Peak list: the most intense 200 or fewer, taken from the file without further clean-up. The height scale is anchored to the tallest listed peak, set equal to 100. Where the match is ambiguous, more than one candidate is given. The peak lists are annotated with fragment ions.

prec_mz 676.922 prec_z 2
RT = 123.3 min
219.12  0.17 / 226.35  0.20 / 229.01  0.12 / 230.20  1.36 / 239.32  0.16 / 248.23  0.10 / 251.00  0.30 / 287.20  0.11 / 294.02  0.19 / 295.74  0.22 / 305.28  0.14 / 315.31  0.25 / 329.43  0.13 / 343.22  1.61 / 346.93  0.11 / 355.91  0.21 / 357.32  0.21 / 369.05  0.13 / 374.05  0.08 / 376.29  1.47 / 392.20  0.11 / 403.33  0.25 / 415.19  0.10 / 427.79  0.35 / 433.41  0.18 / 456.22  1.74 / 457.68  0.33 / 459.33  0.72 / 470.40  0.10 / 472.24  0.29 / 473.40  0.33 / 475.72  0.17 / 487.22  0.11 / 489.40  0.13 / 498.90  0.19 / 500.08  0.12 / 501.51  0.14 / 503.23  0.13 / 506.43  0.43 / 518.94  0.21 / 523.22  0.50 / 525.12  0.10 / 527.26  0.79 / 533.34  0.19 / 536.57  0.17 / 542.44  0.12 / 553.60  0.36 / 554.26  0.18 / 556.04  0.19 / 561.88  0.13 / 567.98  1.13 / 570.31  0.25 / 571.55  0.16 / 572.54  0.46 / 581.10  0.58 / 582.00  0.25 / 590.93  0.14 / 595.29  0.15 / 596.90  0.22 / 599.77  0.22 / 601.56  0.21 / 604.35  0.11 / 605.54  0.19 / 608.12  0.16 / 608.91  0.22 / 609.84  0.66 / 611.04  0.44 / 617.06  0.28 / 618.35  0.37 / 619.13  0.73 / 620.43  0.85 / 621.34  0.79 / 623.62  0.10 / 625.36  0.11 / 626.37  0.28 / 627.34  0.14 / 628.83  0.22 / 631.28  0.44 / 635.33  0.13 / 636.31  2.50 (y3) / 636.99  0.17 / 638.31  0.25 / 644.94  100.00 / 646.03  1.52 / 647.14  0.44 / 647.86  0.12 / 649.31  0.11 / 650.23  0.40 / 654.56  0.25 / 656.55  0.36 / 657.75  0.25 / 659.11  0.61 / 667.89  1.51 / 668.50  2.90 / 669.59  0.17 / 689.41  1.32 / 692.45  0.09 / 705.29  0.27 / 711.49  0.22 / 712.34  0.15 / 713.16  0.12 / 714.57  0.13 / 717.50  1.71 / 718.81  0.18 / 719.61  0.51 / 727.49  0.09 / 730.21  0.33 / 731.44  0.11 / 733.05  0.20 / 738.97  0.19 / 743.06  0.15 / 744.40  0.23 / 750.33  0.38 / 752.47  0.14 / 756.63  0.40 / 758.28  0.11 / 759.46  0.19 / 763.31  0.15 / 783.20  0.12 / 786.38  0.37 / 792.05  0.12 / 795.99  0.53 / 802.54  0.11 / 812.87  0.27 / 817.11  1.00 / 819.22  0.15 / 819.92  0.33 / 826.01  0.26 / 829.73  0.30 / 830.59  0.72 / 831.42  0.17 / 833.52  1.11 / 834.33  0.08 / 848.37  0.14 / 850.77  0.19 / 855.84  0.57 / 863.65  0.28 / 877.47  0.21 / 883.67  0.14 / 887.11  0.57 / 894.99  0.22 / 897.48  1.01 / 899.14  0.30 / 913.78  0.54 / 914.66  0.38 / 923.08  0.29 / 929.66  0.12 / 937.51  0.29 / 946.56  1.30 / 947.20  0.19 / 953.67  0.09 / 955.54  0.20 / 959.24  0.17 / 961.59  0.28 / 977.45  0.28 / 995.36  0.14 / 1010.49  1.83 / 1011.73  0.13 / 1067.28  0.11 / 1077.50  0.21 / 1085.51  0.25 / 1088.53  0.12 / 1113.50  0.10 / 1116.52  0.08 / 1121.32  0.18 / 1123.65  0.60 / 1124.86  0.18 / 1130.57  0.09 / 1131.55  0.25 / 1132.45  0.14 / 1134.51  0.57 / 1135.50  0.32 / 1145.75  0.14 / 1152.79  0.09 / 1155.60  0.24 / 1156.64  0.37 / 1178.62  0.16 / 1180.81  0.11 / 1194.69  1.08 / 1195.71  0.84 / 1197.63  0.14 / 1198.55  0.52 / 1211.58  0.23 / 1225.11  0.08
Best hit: (+229.16)-LLNFLM(+15.99)K(+229.16) 90%
Monoisotopic mass: 1351.8303 Da
Intensity explained: 1%
Bonds covered: 1 of 6
Protein: DNA-dependent protein kinase catalytic subunit (PRKDC, P78527)
Protein positions: 2215-2221
Organism: Homo sapiens
Observed mass: 1351.829 Da

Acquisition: Organism: Homo sapiens. Experimental condition: fraction: 18. The proteins were cleaved with trypsin. Fragmentation by CID; spectra measured on Orbitrap Fusion Lumos. The fragment scans are low resolution (about ±0.5 m/z).